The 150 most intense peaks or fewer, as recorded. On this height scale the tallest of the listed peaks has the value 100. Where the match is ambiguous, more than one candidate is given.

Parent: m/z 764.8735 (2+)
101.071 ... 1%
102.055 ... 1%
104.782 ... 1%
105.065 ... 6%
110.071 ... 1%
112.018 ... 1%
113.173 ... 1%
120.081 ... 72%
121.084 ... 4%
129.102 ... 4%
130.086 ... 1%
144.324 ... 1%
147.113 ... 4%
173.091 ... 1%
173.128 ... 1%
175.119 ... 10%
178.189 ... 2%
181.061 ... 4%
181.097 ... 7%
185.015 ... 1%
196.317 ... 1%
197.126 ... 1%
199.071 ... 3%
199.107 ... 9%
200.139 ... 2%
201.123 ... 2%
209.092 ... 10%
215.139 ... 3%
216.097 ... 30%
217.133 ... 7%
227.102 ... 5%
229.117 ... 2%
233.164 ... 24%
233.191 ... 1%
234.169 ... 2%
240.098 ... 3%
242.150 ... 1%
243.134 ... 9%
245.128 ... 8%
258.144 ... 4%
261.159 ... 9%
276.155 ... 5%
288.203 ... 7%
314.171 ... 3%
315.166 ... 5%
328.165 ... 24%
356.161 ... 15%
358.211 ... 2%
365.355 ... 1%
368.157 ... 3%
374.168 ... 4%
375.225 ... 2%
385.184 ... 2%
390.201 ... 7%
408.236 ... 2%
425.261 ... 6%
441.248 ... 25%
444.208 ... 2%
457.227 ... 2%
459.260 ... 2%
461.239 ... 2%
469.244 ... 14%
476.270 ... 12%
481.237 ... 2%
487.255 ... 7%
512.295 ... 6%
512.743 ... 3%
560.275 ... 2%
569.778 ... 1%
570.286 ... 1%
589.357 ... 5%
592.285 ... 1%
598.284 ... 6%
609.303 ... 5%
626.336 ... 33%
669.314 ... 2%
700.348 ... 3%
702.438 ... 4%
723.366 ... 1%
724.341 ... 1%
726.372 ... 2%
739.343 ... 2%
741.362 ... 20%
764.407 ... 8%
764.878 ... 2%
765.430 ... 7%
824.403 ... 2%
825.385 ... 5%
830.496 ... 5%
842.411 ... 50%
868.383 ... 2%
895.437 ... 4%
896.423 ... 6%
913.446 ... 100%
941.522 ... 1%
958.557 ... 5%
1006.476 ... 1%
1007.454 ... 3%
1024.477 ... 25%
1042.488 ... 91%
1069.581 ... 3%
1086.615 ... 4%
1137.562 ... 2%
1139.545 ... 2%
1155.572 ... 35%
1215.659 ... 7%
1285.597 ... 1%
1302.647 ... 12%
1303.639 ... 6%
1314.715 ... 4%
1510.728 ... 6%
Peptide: EPFLEATDNSHLR (confident)
PTMs: none; Formula: C66H101N19O23; Calculated monoisotopic mass: 1527.7318 Da; Error: +0.4 ppm; Explained intensity: 72%; Bond coverage: 12 of 12; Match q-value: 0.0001; Measured neutral mass: 1527.732 Da
Peak labels: y1 = 175.119, y2 = 288.203, y3 = 425.261, y4 = 512.295, y5 = 626.336, y6 = 741.362, y7 = 842.411, y8 = 913.446, y8²⁺ = 457.227, y9 = 1042.488, y10 = 1155.572, y11 = 1302.647, y12²⁺ = 700.348, b2 = 227.102, b3 = 374.168, b4 = 487.255, y3-NH3 = 408.236, y5-NH3 = 609.303, y6-NH3 = 724.341, y7-H2O = 824.403, y7-NH3 = 825.385, y8-H2O = 895.437, y8-NH3 = 896.423, y9-H2O = 1024.477, y9-H2O²⁺ = 512.743, y10-H2O = 1137.562, y10-NH3²⁺ = 569.778, b2-H2O = 209.092, b3-H2O = 356.161, b4-H2O = 469.244, b5-H2O = 598.284, a1 = 102.055, a2 = 199.107, a4 = 459.260, int. AT = 173.091, int. LE-CO = 215.139, int. PF-CO = 217.133, int. FL-CO = 233.164, int. LE = 243.134, int. PF = 245.128, int. FL = 261.159, int. LEA = 314.171, int. PFL = 358.211, int. FLE = 390.201, int. FLEA = 461.239, immonium H = 110.071, immonium F = 120.081, immonium F+i = 121.084, int. FL-CO+i = 234.169
Apparently also in the isolation window: SQVEQQQLITVEK, 2+, precursor 765.41. Ions: y1 = 147.113, b2 = 216.097, y2 = 276.155, b3 = 315.166, y3 = 375.225, b4 = 444.208, y4 = 476.270, y5 = 589.357, y6 = 702.438, y7 = 830.496, y8 = 958.557, y9 = 1086.615, y10 = 1215.659

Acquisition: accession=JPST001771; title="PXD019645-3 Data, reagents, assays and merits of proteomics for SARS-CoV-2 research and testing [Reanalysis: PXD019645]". The sample: material: cells. Proteins were proteolysed with trypsin. Measurements were performed with Orbitrap Fusion Lumos as the instrument.